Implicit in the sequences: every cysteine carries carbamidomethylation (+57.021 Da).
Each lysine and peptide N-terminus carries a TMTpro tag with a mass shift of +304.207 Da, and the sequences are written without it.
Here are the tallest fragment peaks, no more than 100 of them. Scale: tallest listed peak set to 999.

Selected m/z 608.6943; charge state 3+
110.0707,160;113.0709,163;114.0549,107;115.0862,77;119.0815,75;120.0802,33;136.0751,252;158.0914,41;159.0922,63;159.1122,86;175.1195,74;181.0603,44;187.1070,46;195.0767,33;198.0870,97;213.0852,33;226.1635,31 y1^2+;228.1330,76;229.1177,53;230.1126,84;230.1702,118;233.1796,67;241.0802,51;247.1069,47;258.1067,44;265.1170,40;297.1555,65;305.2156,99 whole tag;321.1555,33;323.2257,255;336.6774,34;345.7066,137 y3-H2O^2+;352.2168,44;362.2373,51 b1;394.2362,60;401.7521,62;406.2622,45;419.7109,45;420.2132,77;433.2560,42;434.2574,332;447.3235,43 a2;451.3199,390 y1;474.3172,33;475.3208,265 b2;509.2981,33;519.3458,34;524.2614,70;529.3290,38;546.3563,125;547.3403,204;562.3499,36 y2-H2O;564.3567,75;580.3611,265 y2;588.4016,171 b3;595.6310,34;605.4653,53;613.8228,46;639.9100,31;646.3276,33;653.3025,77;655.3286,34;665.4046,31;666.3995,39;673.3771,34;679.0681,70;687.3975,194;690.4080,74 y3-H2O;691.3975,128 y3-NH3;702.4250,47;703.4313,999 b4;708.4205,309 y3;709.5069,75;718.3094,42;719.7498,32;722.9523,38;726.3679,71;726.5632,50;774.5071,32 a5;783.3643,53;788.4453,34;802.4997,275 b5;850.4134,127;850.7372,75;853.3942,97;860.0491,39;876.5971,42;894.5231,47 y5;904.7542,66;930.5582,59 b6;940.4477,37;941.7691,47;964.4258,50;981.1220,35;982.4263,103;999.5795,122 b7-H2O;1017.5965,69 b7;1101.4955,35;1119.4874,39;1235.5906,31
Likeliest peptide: GILDVQSVQEK (confidence 99%)
Molecular formula: C68[13C]14H140N16[15N]4O25
Calculated mass: 1823.0650 Da
Precursor error: -2.1 ppm
Source protein: Small VCP/p97-interacting protein (SVIP, Q8NHG7)
Location: 40-50
Taxon: Homo sapiens
Observed mass: 1823.061 Da
Stretches of unproven order: none

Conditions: The sample under study is from Homo sapiens. Sample conditions: run type: fraction series; material: spinal cord tissue; extract: high-pH reversed-phase peptide fraction; fraction: 87. Protein digestion was performed with trypsin. Which instrument and fragmentation? Orbitrap Astral and HCD.